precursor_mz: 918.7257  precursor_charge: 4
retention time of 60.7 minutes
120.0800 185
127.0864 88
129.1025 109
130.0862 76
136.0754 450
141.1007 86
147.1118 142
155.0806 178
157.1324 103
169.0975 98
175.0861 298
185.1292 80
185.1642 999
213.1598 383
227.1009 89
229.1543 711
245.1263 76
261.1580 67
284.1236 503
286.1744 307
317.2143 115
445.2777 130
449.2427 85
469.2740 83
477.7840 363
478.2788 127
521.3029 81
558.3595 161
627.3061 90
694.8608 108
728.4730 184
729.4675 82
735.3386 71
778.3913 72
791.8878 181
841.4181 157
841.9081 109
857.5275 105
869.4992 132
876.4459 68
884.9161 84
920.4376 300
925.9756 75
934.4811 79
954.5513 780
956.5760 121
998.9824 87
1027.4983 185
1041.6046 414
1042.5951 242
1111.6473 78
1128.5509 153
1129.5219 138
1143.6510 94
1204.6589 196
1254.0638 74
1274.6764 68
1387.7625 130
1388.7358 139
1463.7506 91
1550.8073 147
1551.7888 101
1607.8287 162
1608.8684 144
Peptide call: VLPADPFVINHPDEHLVSVEGW(+15.99)YSPEGIIQGIK
Certainty: about even
Competing matches: -
Precursor neutral mass: 3670.874 Da
Interpreted peaks:
120.0800 185 [imm. F]
127.0864 88 [unknown]
129.1025 109 [y1-H2O+]
130.0862 76 [y1-NH3+]
136.0754 450 [imm. Y]
141.1007 86 [PA-CO internal]
147.1118 142 [y1+]
155.0806 178 [unknown]
157.1324 103 [unknown]
169.0975 98 [PA internal]
175.0861 298 [unknown]
185.1292 80 [unknown]
185.1642 999 [a2+]
213.1598 383 [b2+]
227.1009 89 [PE internal]
229.1543 711 [unknown]
245.1263 76 [PF internal]
261.1580 67 [unknown]
284.1236 503 [PAD internal]
286.1744 307 [VSV internal]
317.2143 115 [y3+]
445.2777 130 [y4+]
449.2427 85 [unknown]
469.2740 83 [y9-NH3++]
477.7840 363 [y9++]
478.2788 127 [unknown]
521.3029 81 [y10++]
558.3595 161 [y5+]
627.3061 90 [unknown]
694.8608 108 [y12-H2O++]
728.4730 184 [y7+]
729.4675 82 [unknown]
735.3386 71 [unknown]
778.3913 72 [unknown]
791.8878 181 [unknown]
841.4181 157 [b15++]
841.9081 109 [unknown]
857.5275 105 [unknown]
869.4992 132 [unknown]
876.4459 68 [unknown]
884.9161 84 [unknown]
920.4376 300 [unknown]
925.9756 75 [unknown]
934.4811 79 [unknown]
954.5513 780 [y9+]
956.5760 121 [unknown]
998.9824 87 [unknown]
1027.4983 185 [unknown]
1041.6046 414 [y10+]
1042.5951 242 [unknown]
1111.6473 78 [unknown]
1128.5509 153 [unknown]
1129.5219 138 [unknown]
1143.6510 94 [unknown]
1204.6589 196 [y11+]
1254.0638 74 [unknown]
1274.6764 68 [unknown]
1387.7625 130 [unknown]
1388.7358 139 [y12-H2O+]
1463.7506 91 [y13+]
1550.8073 147 [unknown]
1551.7888 101 [unknown]
1607.8287 162 [unknown]
1608.8684 144 [unknown]

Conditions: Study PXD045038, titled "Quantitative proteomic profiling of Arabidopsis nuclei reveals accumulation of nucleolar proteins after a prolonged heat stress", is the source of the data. Sample source (organism): Arabidopsis thaliana. Conditions of this sample: strain: Col-0; material: seedling nuclei; time: 15-day-old seedlings; medium: MS medium with 1% sucrose; extract: nuclear protein extract. Proteins were digested with trypsin. Instrument for these spectra: Q Exactive Plus.